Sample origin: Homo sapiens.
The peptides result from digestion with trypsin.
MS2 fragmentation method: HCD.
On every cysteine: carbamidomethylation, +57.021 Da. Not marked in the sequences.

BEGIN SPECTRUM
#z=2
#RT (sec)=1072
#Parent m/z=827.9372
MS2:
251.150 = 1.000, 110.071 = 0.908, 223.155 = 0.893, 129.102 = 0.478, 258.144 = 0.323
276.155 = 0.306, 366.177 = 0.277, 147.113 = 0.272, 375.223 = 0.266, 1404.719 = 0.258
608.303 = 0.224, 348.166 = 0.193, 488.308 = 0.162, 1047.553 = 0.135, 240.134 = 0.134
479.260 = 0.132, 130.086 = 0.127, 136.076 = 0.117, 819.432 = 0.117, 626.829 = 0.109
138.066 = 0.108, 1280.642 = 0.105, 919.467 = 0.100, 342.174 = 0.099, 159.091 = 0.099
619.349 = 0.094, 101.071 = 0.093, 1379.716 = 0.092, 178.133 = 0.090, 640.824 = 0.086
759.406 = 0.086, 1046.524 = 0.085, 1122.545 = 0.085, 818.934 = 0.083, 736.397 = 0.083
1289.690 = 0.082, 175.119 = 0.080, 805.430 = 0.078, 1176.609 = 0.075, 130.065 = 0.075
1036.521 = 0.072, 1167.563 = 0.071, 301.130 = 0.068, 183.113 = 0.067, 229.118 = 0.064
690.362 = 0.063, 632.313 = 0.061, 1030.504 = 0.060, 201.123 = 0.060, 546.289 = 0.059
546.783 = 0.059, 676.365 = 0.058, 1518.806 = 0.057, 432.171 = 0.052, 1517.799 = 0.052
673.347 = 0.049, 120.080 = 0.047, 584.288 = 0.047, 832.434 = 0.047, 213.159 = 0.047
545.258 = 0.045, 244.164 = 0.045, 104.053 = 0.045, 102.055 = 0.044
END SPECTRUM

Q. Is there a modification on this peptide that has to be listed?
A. None.

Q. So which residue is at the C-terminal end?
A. Lysine (K)

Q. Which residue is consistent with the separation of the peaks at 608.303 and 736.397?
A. The step is 128.094; lysine (K) has residue mass 128.095 and matches it.

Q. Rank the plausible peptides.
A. HLDLEKNWMLVEK
Posterior probability: 99%

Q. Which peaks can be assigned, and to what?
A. b2 (251.150) | imm H (110.071) | a2 (223.155) | y1-18 (129.102) | y2-18 (258.144) | y2 (276.155) | b3 (366.177) | y1 (147.113) | y3 (375.223) | y11 (1404.719) | b5 (608.303) | b3-18 (348.166) | y4 (488.308) | y8 (1047.553) | b4 (479.260) | y1-17 (130.086) | precursor-18^2+ iso1 (819.432) | b10 (1280.642) | y7 (919.467) | imm W (159.091) | y5 (619.349) | b11 (1379.716) | b10^2+ (640.824) | y12^2+ (759.406) | precursor-18^2+ (818.934) | b6 (736.397) | y10 (1289.690) | y6 (805.430) | y9 (1176.609) | b8 (1036.521) | b9 (1167.563) | int. NW (301.130) | int. LD (229.118) | b11^2+ (690.362) | b10-17^2+ (632.313) | int. LD-28 (201.123) | y12 iso1 (1518.806) | int. NWM (432.171) | y12 (1517.799) | b9^2+ (584.288) | b7-18 (832.434) | int. LV (213.159) | imm M (104.053) | imm E (102.055)

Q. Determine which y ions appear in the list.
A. y1, y2, y3, y4, y5, y6, y7, y8, y9, y10, y11 and y12.